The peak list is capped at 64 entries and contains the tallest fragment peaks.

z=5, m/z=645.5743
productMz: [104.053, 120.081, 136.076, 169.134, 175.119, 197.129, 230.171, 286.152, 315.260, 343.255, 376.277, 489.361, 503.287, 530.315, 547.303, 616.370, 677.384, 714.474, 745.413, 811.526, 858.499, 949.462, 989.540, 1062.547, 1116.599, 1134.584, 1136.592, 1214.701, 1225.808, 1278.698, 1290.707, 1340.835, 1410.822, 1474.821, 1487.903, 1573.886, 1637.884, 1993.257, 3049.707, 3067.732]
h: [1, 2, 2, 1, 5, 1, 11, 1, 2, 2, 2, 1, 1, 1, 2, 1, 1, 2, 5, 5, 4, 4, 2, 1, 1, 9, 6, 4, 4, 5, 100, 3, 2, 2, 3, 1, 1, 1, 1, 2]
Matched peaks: {"y1 +K[TMT6plex]": 376.277, "y2 +L": 489.361, "y4 +PQ": 714.474, "y5 +P": 811.526, "y7 +GK[TMT6plex]": 1225.808, "y8 +D": 1340.835, "y9 +F": 1487.903, "b7": 1278.698, "b9 +PV": 1474.821, "b10 +Y": 1637.884, "b7-CH4SO": 1214.701, "b9-CH4SO": 1410.822, "b10-CH4SO": 1573.886, "immonium M": 104.053, "immonium F": 120.081, "immonium Y": 136.076, "cleaved tag": 230.171}
Best match: [TMT6plex]-M[Oxidation]MENGIK[TMT6plex]PVYVFDGK[TMT6plex]PPQLK[TMT6plex] (55%) / [TMT6plex]-MM[Oxidation]ENGIK[TMT6plex]PVYVFDGK[TMT6plex]PPQLK[TMT6plex] (40%)
Protein match: Flap endonuclease 1 (FEN1, P39748)
Location: 74-93
Organism: Homo sapiens
Measured neutral mass: 3222.835 Da

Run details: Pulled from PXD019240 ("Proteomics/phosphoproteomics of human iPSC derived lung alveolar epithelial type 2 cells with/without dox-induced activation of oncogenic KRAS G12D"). Origin (species): Homo sapiens. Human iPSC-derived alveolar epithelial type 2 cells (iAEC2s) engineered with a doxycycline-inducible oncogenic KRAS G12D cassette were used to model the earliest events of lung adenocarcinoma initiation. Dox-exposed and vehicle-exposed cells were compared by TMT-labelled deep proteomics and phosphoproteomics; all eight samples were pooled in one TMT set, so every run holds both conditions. Experimental condition: strain: iPSC line with NKX2-1 GFP and SFTPC tdTomato reporters; material: iPSC-derived alveolar epithelial type 2 cells; genotype: doxycycline-inducible KRAS G12D in AAVS1; extract: whole proteome; tmt mix: doxycycline vs vehicle. Enzyme: trypsin. Which instrument? Q Exactive HF-X. Peaks come from MaxQuant's processed lists, in which most multiply charged fragments are given as 1+.